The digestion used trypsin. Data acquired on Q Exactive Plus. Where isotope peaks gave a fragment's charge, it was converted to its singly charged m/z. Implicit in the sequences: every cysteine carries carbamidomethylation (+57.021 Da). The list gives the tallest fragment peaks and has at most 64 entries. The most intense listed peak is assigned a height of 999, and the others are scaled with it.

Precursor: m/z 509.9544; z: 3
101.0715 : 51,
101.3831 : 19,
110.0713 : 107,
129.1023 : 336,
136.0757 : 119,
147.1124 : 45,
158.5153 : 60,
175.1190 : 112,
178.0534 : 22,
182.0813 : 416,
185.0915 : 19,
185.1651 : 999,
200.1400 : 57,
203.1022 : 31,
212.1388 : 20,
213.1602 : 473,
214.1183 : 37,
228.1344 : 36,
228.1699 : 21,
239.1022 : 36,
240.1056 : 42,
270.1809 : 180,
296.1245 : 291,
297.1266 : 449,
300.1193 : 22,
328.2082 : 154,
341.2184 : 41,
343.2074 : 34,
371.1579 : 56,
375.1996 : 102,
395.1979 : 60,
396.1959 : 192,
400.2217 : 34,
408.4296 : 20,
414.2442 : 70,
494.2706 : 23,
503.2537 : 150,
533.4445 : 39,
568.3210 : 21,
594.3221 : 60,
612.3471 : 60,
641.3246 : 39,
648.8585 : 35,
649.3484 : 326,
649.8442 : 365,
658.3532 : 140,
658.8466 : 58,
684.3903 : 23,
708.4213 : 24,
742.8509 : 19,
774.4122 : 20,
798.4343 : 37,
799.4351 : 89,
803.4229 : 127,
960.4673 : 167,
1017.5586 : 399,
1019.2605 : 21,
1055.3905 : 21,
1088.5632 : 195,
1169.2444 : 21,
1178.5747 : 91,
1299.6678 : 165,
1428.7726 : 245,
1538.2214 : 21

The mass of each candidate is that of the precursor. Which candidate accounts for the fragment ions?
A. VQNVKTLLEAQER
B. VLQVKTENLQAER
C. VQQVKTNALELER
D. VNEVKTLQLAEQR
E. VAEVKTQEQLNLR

Answer: B

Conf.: 99%
Peak labels: imm. Q at 101.0715; y1 at 175.1190; a2 at 185.1651; internal-QV-CO at 200.1400; b2 at 213.1602; internal-QV at 228.1344; internal-VK at 228.1699; b3 at 341.2184; y3 at 375.1996; y4 at 503.2537; b10-H2O++ at 568.3210; y10++ at 594.3221; y11-H2O++ at 649.3484; y11-NH3++ at 649.8442; y11++ at 658.3532; y8 at 960.4673; y9 at 1088.5632; y12 at 1428.7726